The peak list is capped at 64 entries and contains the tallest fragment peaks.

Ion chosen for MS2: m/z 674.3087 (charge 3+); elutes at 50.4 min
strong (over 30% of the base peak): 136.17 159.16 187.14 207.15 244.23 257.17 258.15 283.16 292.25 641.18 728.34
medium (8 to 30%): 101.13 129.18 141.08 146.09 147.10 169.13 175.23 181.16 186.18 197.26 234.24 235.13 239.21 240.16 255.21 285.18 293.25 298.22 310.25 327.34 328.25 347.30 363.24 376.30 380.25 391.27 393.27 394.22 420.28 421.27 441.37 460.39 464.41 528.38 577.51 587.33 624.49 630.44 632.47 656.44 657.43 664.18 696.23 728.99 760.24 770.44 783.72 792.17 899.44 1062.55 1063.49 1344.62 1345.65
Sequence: GEAYQQPGQYEEIHM[Oxidation]PK
Match confidence: very high
Molecular formula: C88H129N23O30S
Theoretical neutral mass: 2019.8996 Da
Precursor mass error: +2.3 ppm
Share of listed intensity explained: 40%
Cleavages seen: 10 of 16
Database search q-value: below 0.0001
Precursor neutral mass: 2019.904 Da
Peak identities: 244.23 y2; 391.27 y3; 528.38 y4; 770.44 y6; 899.44 y7; 1062.55 y8; 624.49 y10++; 1344.62 y11; 187.14 b2; 258.15 b3; 129.18 y1-H2O; 169.13 b2-H2O; 240.16 b3-H2O; 159.16 a2; 393.27 a4; 136.17 immonium Y; 1063.49 y8 isotope

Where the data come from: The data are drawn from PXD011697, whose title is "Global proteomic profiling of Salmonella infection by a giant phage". Sample origin: Salmonella phage SPN3US. Peptides were generated by digestion with trypsin. Measurements were performed with Orbitrap Fusion Lumos as the instrument. Fragment m/z values are accurate only to about 0.5.